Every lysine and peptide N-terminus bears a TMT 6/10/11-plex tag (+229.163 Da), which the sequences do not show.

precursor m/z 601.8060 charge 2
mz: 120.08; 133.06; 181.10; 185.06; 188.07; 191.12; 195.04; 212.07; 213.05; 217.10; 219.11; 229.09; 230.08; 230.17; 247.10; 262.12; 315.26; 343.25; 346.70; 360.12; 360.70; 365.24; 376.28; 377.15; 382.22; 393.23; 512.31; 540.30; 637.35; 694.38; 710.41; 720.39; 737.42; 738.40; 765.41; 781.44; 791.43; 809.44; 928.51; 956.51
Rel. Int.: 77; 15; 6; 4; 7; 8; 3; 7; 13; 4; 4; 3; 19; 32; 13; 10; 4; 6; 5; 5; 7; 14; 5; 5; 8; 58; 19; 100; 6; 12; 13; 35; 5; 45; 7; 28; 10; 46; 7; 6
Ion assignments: y1 (133.06); y2 (247.10); b1 (393.23); b2 (540.30); b3 (637.35); b4 (738.40); b5 (809.44); b6 (956.51); y2-H2O (229.09); y2-NH3 (230.08); y3-NH3 (377.15); b4-H2O (720.39); b5-H2O (791.43); a1 (365.24); a2 (512.31); a4 (710.41); a5 (781.44); a6 (928.51); int. AF-CO (191.12); int. AF (219.11); int. FN (262.12); imm(F) (120.08); whole tag (230.17)
Possible sequences:
  YFPTAFNN, confident, 99%
Mods: only the fixed ones; Theoretical neutral mass: 1201.5971 Da; Mass error: +0.3 ppm; Backbone bonds with an ion: 7 of 7; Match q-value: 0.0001; Neutral mass: 1201.597 Da; Residues whose order the peaks leave open: none

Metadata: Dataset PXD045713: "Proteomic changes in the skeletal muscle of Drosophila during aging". Biological source: Drosophila melanogaster. Experimental condition: run type: fraction series; strain: w1118; material: thorax (skeletal muscle), male; mixed conditions: age 1 week and 8 weeks; fraction: 6. The peptides come from proteins digested with trypsin. Spectra were recorded on Orbitrap Fusion using HCD fragmentation.